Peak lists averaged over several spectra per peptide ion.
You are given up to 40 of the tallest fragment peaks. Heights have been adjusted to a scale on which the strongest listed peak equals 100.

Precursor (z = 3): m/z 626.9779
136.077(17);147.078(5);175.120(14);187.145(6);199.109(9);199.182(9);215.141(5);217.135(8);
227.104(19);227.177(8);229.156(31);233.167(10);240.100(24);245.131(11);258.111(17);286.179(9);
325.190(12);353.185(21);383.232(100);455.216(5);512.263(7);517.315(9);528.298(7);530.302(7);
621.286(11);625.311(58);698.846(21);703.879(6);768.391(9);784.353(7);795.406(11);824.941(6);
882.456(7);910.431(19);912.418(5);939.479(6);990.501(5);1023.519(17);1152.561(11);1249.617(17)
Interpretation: N(+0.98)DLETARAEGLFKEER
Reliability: high
Other contenders: none
Elemental formula: C79H127N23O30 | Calculated monoisotopic mass: 1877.9119 Da | Intensity explained: 9% | Backbone bonds with an ion: 5 of 15 | From protein: 2-amino-3-ketobutyrate coenzyme A ligase (kbl, P0AB77) | Organism: Escherichia coli | Residues the ladder does not order: T5-E15
Annotation:
ion	m/z
y1	175.120
y12(2+)	703.879
y13(2+)	768.391
b7-17	784.353
y14(2+)	824.941
y15(2+)	882.456
y8-17	990.501

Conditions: The biological source of the sample is Escherichia coli. Precursors were fragmented using HCD.